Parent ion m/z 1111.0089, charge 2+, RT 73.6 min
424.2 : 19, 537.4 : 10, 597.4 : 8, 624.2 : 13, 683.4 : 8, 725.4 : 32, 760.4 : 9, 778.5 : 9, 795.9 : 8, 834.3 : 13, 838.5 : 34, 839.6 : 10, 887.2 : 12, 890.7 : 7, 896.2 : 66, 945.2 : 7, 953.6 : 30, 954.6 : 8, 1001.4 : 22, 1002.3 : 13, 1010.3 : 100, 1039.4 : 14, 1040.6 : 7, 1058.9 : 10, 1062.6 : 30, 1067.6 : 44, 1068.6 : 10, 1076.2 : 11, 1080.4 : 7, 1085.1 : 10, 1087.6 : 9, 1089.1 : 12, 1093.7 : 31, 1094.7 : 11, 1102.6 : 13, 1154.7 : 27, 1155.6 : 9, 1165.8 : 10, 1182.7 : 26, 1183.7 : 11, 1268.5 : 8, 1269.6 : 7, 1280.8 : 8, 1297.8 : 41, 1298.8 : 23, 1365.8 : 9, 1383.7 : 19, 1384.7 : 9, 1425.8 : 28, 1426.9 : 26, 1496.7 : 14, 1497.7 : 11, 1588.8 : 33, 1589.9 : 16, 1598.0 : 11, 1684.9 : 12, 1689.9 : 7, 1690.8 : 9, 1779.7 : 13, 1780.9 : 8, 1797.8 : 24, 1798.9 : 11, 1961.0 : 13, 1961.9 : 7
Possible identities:
- SDIDTTYKDDNDITSIYNK [near certain]
Mods: none
Formula: C94H145N23O39
Calculated monoisotopic mass: 2220.0070 Da
Mass error: -1.7 ppm
Share of listed intensity explained: 71%
Bond coverage: 14 of 18
Protein's organism: Staphylococcus aureus
Stretches of unproven order: S1-D2, I3-D4, T14-S15, N18-K19
Peak identities:
424.2,y3
537.4,y4
683.4,b12-H2O++
725.4,y6
778.5,b7-H2O
838.5,y7
839.6,y7 isotope
890.7,b16-H2O++
896.2,y15++
953.6,y8
954.6,y8 isotope
1010.3,y17++
1039.4,b9
1067.6,y9
1068.6,y9 isotope
1154.7,b10
1155.6,b10 isotope
1182.7,y10
1183.7,y10 isotope
1268.5,b11
1269.6,b11 isotope
1280.8,y11-NH3
1297.8,y11
1298.8,y11 isotope
1383.7,b12
1384.7,b12 isotope
1425.8,y12
1426.9,y12 isotope
1496.7,b13
1497.7,b13 isotope
1588.8,y13
1589.9,y13 isotope
1689.9,y14
1690.8,y14 isotope
1797.8,b16
1798.9,b16 isotope
1961.0,b17
1961.9,b17 isotope

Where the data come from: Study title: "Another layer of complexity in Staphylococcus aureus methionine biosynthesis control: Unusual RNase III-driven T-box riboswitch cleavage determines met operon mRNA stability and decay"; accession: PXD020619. Species of origin: Staphylococcus aureus subsp. aureus str. Newman. Sample conditions: strain: Newman; material: cells; medium: chemically defined medium without methionine; treatment: methionine addition after methionine deprivation; dose: 10 mM methionine; time: 240 min after methionine addition; method: Orbitrap Elite, label-free. enzyme=trypsin. Fragmentation = CID. Fragment masses are of low resolution, good to about 0.5 m/z.